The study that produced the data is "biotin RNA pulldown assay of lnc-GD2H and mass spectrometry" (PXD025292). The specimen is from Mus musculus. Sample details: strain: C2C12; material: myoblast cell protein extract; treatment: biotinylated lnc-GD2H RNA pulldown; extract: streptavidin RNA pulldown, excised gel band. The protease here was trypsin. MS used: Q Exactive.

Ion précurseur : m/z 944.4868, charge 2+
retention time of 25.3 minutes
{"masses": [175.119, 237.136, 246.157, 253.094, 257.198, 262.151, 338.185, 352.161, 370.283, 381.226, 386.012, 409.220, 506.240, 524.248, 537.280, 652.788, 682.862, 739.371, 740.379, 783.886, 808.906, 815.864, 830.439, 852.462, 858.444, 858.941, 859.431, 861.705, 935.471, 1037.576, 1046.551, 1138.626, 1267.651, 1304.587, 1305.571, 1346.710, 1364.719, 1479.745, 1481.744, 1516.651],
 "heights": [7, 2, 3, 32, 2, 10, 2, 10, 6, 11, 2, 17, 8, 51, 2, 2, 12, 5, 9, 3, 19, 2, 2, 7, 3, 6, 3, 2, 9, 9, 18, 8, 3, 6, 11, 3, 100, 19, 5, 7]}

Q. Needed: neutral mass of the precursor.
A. M = (m/z − 1.00728) × 2 = 1886.959 Da.

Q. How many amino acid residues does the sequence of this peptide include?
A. Residue count: 17.

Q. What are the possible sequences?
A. ATVHDPETGKLTTAQYR (prob. 99%)

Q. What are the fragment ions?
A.
| m/z | ion |
|---|---|
| 1364.719 | y12 |
| 524.248 | b5 |
| 253.094 | internal HD |
| 808.906 | y14 2+ |
| 1479.745 | y13 |
| 409.220 | b4 |
| 682.862 | y12 2+ |
| 381.226 | a4 |
| 352.161 | internal VHD |
| 935.471 | parent-H2O 2+ |
| 1037.576 | y9 |
| 740.379 | y13 2+ |
| 1138.626 | y10 |
| 506.240 | b5-H2O |
| 852.462 | y7 |
| 175.119 | y1 |
| 739.371 | y6 |
| 1346.710 | y12-H2O |
| 858.444 | y15 2+ |
| 237.136 | internal VH |
| 338.185 | y2 |
| 537.280 | y4 |

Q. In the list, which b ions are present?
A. b4 and b5.